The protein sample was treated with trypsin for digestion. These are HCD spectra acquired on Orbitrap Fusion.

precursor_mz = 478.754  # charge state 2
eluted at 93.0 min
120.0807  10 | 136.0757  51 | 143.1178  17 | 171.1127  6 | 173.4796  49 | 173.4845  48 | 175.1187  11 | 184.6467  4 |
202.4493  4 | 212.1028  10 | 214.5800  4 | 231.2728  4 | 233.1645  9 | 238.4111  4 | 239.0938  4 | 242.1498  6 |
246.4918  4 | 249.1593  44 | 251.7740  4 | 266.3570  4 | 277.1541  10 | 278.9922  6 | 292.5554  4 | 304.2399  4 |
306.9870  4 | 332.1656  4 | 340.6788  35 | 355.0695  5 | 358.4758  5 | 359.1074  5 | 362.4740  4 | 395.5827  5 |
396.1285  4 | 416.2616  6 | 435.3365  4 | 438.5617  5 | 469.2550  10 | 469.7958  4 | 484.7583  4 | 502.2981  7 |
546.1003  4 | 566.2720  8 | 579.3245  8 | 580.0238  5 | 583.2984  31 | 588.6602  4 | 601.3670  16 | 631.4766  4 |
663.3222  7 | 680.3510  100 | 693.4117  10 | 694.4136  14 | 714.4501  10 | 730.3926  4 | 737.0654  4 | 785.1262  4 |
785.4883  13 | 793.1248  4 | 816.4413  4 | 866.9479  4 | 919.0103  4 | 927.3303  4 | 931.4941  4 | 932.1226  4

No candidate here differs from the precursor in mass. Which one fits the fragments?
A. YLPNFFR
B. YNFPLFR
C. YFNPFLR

YLPNFFR, labeled A.

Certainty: 98%
Marked peaks: y5 680.3510; immonium Y 136.0757; a2 249.1593; y5 2+ 340.6788; y4 583.2984; y1 175.1187; int(PN) 212.1028; y3 469.2550; immonium F 120.0807; b2 277.1541; y4-NH3 566.2720; y5-NH3 663.3222; y5-NH3 2+ 332.1656